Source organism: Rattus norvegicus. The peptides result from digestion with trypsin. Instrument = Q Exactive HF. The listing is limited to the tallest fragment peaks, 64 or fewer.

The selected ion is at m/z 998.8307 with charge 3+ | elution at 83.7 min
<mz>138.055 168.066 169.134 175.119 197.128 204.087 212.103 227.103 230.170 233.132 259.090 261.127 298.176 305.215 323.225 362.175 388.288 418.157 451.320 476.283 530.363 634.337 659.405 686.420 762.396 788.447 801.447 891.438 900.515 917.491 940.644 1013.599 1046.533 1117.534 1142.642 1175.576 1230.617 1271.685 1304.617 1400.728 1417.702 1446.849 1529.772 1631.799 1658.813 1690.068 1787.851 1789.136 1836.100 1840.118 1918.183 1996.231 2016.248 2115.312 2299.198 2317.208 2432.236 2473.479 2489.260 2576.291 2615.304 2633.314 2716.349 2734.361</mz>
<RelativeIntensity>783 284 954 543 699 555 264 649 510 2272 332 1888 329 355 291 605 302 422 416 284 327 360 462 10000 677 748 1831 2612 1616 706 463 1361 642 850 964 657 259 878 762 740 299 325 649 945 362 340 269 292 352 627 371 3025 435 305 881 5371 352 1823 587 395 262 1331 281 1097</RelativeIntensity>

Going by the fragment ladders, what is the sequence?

Precursor record: m/z 998.8307 | charge 3+ | neutral mass 2993.470 Da.

y ions, from the C-terminus, starting at water plus a proton (19.018):
y1 175.119: +156.101 = R
y? 476.283: +301.164 = an unassigned stretch
y? 686.420: +210.137 = a gap consistent with L/I + P
y? 801.447: +115.027 = D
y? 900.515: +99.068 = V
y? 1013.599: +113.084 = L/I
y? 1142.642: +129.043 = E
y? 1271.685: +129.043 = E
y? 1400.728: +129.043 = E
y? 1529.772: +129.044 = E
y? 1658.813: +129.041 = E
y? 1787.851: +129.038 = E
y? 2317.208: +529.357 = a gap consistent with K(+304.21) + P
y? 2432.236: +115.028 = D
y? 2489.260: +57.024 = G
y? 2576.291: +87.031 = S
y? 2633.314: +57.023 = G
y? 2734.361: +101.047 = T
Spacing between the final y ion and MH+: 260.12 = a gap consistent with L/I + M(+15.99), or P + Y

b-ion ladder, read starting at the N-terminus, from a single proton (1.007):
b2 261.127: +260.120 = a gap consistent with L/I + M(+15.99), or P + Y
b3 362.175: +101.048 = T

From these steps alone: {260.120}TGSGD{529.357}EEEEEELVD{210.137}{301.164}R. L = Leu or Ile.

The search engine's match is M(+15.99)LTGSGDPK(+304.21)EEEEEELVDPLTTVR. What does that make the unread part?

M(+15.99)L weighs 260.119, for the gap of 260.120.
PK(+304.21) weighs 529.355, for the gap of 529.357.
PL weighs 210.137, for the gap of 210.137.
TTV weighs 301.164, for the gap of 301.164.
Total: 2993.471 Da calculated, 2993.470 Da from the precursor.

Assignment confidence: 99%
Identified fragments:
175.119	y1
197.128	b2-CH4SO
233.132	a2
261.127	b2
298.176	b3-CH4SO
305.215	cleaved tag
362.175	b3
476.283	y4
530.363	int(PK(+304.21))
659.405	int(PK(+304.21)E)
686.420	y6
788.447	int(PK(+304.21)EE)
801.447	y7
900.515	y8
917.491	int(PK(+304.21)EEE)
1013.599	y9
1046.533	int(PK(+304.21)EEEE)
1142.642	y10
1271.685	y11
1400.728	y12
1529.772	y13
1658.813	y14
1787.851	y15
2299.198	y17-H2O
2317.208	y17
2432.236	y18
2489.260	y19
2576.291	y20
2615.304	y21-H2O
2633.314	y21
2716.349	y22-H2O
2734.361	y22